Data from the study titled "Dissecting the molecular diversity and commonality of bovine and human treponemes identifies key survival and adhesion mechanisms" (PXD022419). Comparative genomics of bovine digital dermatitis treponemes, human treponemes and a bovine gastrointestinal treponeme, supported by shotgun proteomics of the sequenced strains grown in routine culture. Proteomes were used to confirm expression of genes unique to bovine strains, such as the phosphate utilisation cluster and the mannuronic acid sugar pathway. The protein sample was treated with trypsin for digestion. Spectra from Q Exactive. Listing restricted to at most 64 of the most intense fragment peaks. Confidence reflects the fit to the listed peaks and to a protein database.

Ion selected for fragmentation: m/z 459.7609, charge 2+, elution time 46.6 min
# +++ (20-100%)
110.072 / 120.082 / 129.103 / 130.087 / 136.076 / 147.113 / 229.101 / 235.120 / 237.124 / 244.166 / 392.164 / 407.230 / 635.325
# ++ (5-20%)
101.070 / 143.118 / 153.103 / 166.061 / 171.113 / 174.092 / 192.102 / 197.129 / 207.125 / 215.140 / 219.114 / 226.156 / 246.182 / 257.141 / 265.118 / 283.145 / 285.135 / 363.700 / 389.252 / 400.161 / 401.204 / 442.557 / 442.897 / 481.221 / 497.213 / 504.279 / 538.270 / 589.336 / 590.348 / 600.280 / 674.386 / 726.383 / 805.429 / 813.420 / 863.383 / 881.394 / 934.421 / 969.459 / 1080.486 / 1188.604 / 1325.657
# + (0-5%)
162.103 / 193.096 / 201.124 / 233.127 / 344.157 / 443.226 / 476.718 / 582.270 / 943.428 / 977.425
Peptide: IGIPMYPK
How sure: confident, 99%
Other contenders: nothing close
Modified residues: none | Chemical formula: C44H71N9O10S | Error: +3.0 ppm | Bond coverage: 7 of 7 | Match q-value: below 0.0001 | From protein: Uncharacterized protein (FUT82_16415, A0A0B7GZK3) | Measured neutral mass: 917.507 Da | Residues the ladder does not order: none
Fragment assignments: 129.10 = y1-18, 130.09 = y1-17, 136.08 = immonium Y, 143.12 = a2, 147.11 = y1, 153.10 = b2-18, 171.11 = b2, 226.16 = y2-18, 244.17 = y2, 392.16 = internal PMY, 407.23 = y3, 538.27 = y4, 635.33 = y5, 805.43 = y7